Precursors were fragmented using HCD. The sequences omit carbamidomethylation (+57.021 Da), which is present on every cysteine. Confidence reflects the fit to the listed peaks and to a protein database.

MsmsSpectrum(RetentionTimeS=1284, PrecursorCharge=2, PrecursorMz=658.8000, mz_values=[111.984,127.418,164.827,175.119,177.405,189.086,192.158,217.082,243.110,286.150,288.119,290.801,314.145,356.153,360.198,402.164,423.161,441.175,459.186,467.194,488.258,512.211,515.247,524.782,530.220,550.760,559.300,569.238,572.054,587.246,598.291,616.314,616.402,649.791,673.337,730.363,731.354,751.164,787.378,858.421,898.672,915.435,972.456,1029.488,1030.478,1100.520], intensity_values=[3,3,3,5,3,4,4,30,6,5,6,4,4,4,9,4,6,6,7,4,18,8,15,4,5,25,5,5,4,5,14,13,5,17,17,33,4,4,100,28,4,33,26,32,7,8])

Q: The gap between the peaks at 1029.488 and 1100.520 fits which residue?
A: Delta = 71.032; match: alanine (A) (residue mass 71.037).

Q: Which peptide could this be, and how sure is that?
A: TDAGGGAGGGGAGAGQR
ID confidence: near certain, 99%
Not ruled out: none

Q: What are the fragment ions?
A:
175.119	y1
189.086	a2
217.082	b2
243.110	int(AGGG)
286.150	y2-NH3
288.119	b3
314.145	int(GAGQ)
360.198	y3
402.164	b5
441.175	b6-H2O
459.186	b6
488.258	y5
512.211	b7-H2O
515.247	y14^2
530.220	b7
550.760	y15^2
559.300	y6
569.238	b8-H2O
587.246	b8
616.314	y7
649.791	prec-H2O^2
673.337	y8
730.363	y9
787.378	y10
858.421	y11
915.435	y12
972.456	y13
1029.488	y14
1100.520	y15

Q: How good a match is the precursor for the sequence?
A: m/z (calc) = 658.8005; error = -0.8 ppm.

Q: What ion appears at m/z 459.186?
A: Assignment for m/z 459.186: b6, i.e. the first 6 residues (TDAGGG), charge 1+.

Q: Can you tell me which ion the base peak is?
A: The m/z 787.378 peak is y10, meaning the last 10 residues (GGGGAGAGQR), charge 1+.

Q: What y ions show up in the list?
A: y1, y3, y5, y6, y7, y8, y9, y10, y11, y12, y13, y14 and y15.